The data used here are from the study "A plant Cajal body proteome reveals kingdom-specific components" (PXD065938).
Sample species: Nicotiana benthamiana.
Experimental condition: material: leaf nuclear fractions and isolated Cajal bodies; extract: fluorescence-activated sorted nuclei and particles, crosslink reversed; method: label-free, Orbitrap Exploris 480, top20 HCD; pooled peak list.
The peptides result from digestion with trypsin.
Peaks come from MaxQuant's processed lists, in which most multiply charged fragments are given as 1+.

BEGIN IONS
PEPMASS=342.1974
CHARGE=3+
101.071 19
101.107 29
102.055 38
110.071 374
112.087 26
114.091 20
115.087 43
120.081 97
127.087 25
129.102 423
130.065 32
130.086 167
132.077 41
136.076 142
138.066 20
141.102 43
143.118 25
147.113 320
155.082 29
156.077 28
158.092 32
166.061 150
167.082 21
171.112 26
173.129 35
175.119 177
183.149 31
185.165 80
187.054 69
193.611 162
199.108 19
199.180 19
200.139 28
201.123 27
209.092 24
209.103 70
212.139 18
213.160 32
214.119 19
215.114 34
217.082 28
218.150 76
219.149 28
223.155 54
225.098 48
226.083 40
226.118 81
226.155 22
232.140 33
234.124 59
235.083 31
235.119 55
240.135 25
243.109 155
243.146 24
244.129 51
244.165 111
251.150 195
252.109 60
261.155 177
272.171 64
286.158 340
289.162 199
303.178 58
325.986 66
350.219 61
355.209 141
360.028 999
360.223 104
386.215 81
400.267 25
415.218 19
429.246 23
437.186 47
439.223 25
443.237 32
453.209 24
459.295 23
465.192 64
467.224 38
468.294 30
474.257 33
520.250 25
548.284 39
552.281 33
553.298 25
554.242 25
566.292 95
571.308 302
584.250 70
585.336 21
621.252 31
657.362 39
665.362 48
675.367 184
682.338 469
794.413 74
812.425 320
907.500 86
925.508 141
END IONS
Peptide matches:
- VIHSEVVNK	secure, 99%
Monoisotopic mass: 1023.5713 Da
Error: -0.9 ppm
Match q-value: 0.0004
Precursor neutral mass: 1023.570 Da
Residues the ladder does not order: S4-E5
Peak labels:
129.102,y1-H2O
110.071,imm H
286.158,y5-NH3++
147.113,y1
812.425,y7
571.308,y5-NH3
675.367,y6
261.155,y2
130.086,y1-NH3
925.508,y8
360.223,y3
566.292,b5
907.500,y8-H2O
185.165,a2
794.413,y7-H2O
350.219,b3
244.129,y2-NH3
665.362,b6
657.362,y6-H2O
548.284,b5-H2O
467.224,internal IHSE
102.055,imm E
213.160,b2
101.107,imm K
243.146,y2-H2O
453.209,internal HSEV
459.295,y4
415.218,internal SEVV